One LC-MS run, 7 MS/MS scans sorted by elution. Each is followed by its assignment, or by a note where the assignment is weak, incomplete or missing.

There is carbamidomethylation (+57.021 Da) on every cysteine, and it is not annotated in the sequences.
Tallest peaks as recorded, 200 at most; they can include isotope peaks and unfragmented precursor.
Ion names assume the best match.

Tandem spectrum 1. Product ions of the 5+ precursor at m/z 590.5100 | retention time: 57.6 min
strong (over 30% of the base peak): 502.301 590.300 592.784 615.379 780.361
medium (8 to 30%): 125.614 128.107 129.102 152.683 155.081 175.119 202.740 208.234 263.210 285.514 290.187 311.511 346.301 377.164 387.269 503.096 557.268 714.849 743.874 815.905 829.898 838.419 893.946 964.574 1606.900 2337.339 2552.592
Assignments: internal PG (155.081); y1 (175.119); y3 (387.269); y4 (502.301); b5 (557.268); b11²⁺ (592.784); y5 (615.379); b13²⁺ (714.849); b14²⁺ (780.361); b15²⁺ (829.898); b16²⁺ (893.946)
What it could be: {"AVDRDVREGADMLMVKPGMPYLDIVR picked at isotope +2": "strong"}
Modified residues: none
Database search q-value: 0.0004
Protein: Delta-aminolevulinic acid dehydratase (ALAD, P13716)
Position in protein: 237-262

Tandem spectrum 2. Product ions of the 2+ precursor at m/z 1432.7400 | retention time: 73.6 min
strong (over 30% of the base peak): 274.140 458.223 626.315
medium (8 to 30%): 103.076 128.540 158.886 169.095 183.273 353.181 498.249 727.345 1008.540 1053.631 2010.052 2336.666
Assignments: internal PA (169.095); y3 (274.140); internal PAPS (353.181); y5 (458.223); y7 (626.315); y11 (1008.540)
What it could be: {"GVAFVQTEKFTFTVPAMPALTPAPSPAS picked at isotope +2": "weak", "GVAFVQ(deam)TEKFTFTVPAMPALTPAPSPAS picked at isotope +1": "very weak"}
Deamidation and a 13C precursor both add about 1 Da.

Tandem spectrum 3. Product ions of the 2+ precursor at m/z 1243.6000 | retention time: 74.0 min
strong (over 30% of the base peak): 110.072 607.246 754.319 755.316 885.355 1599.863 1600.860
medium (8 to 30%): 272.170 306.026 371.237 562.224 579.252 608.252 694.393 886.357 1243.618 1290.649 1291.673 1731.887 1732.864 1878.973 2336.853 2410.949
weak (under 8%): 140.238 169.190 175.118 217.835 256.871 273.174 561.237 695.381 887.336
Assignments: none made
What it could be: unidentified

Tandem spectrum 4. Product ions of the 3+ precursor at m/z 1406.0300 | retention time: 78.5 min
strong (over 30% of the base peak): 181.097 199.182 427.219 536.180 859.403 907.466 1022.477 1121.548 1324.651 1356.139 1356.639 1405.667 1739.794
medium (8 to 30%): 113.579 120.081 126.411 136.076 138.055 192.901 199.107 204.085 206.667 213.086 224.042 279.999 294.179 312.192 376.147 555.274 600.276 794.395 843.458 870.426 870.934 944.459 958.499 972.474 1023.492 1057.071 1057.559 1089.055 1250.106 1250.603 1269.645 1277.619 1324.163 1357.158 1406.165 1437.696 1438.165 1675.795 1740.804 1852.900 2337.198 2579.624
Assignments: imm(F) (120.081); imm(Y) (136.076); a2 (199.182); internal LPT-H2O (294.179); internal LPT (312.192); internal YPD (376.147); internal PTLD (427.219); internal PDYC (536.180); internal PTLDQ (555.274); y6 (794.395); y7-CH4SO (843.458); y15²⁺ (870.426); y15²⁺ 13C (870.934); y7 (907.466); y8 (1022.477); y9-CH4SO (1057.559); y9 (1121.548); y21²⁺ (1250.106); y21²⁺ 13C (1250.603); y23²⁺ (1356.139); y23²⁺ 13C (1356.639); y24²⁺ (1437.696); y15 (1739.794); y15 13C (1740.804); y16 (1852.900)
What it could be: {"LLPTLDQNFQVAYPDYCPLLIMTDASLVDLNTRM(ox)EK picked at isotope +2": "weak", "LLPTLDQN(deam)FQVAYPDYCPLLIMTDASLVDLNTRM(ox)EK picked at isotope +1": "very weak", "LLPTLDQNFQ(deam)VAYPDYCPLLIMTDASLVDLNTRM(ox)EK picked at isotope +1": "very weak", "LLPTLDQ(deam)NFQVAYPDYCPLLIMTDASLVDLNTRM(ox)EK picked at isotope +1": "very weak"}
Deamidation and a 13C precursor both add about 1 Da.
Protein: Mitochondrial amidoxime reducing component 2 (MTARC2, Q969Z3)
Position in protein: 194-229

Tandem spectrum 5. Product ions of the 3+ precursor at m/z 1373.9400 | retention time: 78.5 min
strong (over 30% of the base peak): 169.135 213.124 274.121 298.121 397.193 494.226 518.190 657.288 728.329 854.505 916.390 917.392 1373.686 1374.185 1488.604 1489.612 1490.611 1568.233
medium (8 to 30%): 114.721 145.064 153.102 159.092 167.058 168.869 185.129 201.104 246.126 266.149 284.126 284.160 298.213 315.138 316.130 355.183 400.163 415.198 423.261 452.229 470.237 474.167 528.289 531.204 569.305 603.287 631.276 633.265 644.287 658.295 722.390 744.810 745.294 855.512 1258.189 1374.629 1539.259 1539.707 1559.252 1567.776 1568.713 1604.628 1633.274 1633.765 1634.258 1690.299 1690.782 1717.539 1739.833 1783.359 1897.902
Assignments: imm(W) (159.092); a2 (246.126); internal PVS-H2O (266.149); b2 (274.121); internal GPE (284.126); internal PVS (284.160); internal PAAC (400.163); internal PVSW (470.237); internal PSCE (474.167); y4 (494.226); b4 (518.190); internal PAACM (531.204); internal PVSWV (569.305); b5 (631.276); internal PAACML (644.287); y5 (657.288); y5 13C (658.295); b6 (728.329); y13²⁺ (744.810); y8 (916.390); y8 13C (917.392); y13 (1488.604); y13 13C (1489.612); y13 13C2 (1490.611)
What it could be: {"CIEDLPAACMLGPEGVPVSWVTMDPSCEVGMAYSMEK picked at isotope +3": "weak"}

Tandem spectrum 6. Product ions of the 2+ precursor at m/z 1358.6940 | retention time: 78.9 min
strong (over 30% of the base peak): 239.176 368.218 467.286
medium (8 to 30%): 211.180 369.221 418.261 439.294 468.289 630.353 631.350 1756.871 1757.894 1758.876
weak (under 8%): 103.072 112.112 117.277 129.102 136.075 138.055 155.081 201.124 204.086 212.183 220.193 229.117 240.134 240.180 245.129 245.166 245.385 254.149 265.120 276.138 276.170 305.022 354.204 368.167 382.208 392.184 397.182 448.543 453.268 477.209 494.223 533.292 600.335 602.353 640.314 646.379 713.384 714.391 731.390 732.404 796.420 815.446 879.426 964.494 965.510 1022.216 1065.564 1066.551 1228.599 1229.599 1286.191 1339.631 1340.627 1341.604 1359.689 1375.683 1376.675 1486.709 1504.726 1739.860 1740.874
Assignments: y1-H2O (129.102); imm(Y) (136.075); internal PG (155.081); internal EV-CO (201.124); a2 (211.180); a2 13C (212.183); internal EV (229.117); b2 (239.176); b2 13C (240.180); internal PGV (254.149); internal YT (265.120); b3 (368.218); b3 13C (369.221); internal QPGV (382.208); internal EVY (392.184); y4 (418.261); a4 (439.294); b4 (467.286); b4 13C (468.289); internal YTTQ (494.223); y5 (533.292); a5 (602.353); b5 (630.353); b5 13C (631.350); y6 (646.379); b6-H2O (713.384); b6-H2O 13C (714.391); b6 (731.390); y9 (964.494); y10 (1065.564); y11 (1228.599); y12 (1375.683); y13-NH3 (1486.709); y16-NH3 (1739.860); y16-NH3 13C (1740.874); y16 (1756.871)
What it could be: {"(+26)-VLEVYTTQPGVQFYTGNFLDGTLK": "strong"}
Modified residues: an acetaldehyde adduct on the N-terminus
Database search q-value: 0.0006
Protein: Galactose mutarotase (GALM, Q96C23)
Position in protein: 268-291

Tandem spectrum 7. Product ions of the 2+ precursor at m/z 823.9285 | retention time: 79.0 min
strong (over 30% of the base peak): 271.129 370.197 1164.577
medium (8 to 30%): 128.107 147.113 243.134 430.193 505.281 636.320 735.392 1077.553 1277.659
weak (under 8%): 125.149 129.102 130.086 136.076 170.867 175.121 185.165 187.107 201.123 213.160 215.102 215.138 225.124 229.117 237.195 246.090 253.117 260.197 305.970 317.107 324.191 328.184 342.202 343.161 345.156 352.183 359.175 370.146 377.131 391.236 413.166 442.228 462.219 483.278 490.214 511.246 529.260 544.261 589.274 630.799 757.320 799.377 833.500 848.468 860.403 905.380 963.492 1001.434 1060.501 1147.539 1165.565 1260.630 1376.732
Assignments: a1 (128.107); y1-H2O (129.102); y1-NH3 (130.086); y1 (147.113); internal VL-CO (185.165); internal DV-CO (187.107); internal LS (201.123); internal VL (213.160); internal DV (215.102); internal DL (229.117); a2 (243.134); internal MN (246.090); b2-H2O (253.117); y2 (260.197); b2 (271.129); internal SND (317.107); internal DVL (328.184); a3 (342.202); internal NDL (343.161); internal VMN (345.156); b3-H2O (352.183); internal NML (359.175); b3 (370.197); internal MNM (377.131); y3 (391.236); internal LSND (430.193); internal NDLV (442.228); b4 (483.278); internal MNML (490.214); y4 (505.281); y5 (636.320); y6 (735.392); b7 (799.377); y7 (848.468); y8 (963.492); y9-NH3 (1060.501); y9 (1077.553); y10-NH3 (1147.539); y10 (1164.577); y11-NH3 (1260.630); y11 (1277.659); y12 (1376.732)
What it could be: {"(ac)-LDVLSNDLVMNMLK": "strong"}
Modified residues: acetylation on the N-terminus
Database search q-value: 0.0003
Protein: Fructose-1,6-bisphosphatase 1 (FBP1, P09467)
Position in protein: 74-87

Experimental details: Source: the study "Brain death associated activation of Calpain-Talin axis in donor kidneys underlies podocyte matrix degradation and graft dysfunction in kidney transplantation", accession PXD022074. The sample derives from Homo sapiens. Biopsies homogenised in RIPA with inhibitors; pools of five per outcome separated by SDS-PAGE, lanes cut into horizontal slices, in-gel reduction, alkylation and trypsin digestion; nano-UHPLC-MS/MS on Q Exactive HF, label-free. Sample conditions: run type: fraction series; material: kidney cortex biopsy, pooled; fraction: gel slice 16. Proteolysis: trypsin. MS instrument: Q Exactive HF.